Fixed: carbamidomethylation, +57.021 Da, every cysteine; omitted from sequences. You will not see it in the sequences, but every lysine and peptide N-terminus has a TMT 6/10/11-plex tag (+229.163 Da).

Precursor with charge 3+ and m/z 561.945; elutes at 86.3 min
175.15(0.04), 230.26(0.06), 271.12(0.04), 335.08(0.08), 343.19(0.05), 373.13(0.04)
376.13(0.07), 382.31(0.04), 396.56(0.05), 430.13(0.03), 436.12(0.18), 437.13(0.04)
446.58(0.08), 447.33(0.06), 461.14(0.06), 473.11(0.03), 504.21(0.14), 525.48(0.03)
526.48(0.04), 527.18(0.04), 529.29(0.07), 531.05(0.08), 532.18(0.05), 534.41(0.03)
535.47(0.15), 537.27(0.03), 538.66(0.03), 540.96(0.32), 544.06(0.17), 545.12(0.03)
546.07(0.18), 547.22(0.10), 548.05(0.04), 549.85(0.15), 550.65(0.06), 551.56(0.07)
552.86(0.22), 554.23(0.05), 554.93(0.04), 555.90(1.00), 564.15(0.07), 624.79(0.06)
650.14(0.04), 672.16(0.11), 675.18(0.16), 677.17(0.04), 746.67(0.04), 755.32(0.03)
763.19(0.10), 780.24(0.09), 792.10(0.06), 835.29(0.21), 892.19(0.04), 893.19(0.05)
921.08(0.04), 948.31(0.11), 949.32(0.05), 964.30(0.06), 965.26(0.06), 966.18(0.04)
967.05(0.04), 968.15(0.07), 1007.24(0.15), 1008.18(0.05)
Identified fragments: 175.15 -> y1 +R, 335.08 -> y2 +C, 436.12 -> y3 +T, 564.15 -> y4 +Q, 677.17 -> y5 +L, 396.56 -> y6(2+) +D, 461.14 -> y7(2+) +E, 763.19 -> b5, 446.58 -> b6(2+) +E, 504.21 -> b7(2+) +D, 624.79 -> b9(2+) +LQ, 675.18 -> b10(2+) +T, 755.32 -> b11(2+) +C, 546.07 -> y4-18, 555.90 -> parent-18(3+), 437.13 -> y3 isotope
Rank 1: FGESIEDLQTCR (near certain, 99%)
Mods: only the fixed ones
Chemical formula: C68[13C]4H115N18[15N]O25S
Theoretical neutral mass: 1682.8137 Da
Matched intensity: 39%
Cleavages seen: 7 of 11
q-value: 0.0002
From protein: GPI alpha-1,4-mannosyltransferase I, stabilizing subunit (Pigx, Q99LV7)
Position in protein: 63-74
Neutral mass: 1682.813 Da
Residues the ladder does not order: F1-I5

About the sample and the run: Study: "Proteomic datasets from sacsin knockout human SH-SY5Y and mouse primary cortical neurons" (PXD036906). Sample organism: Mus musculus. Enzymatic digestion was performed using trypsin. Note that fragmentation was by CID. Fragments were measured at unit resolution, so match them within 0.5 m/z.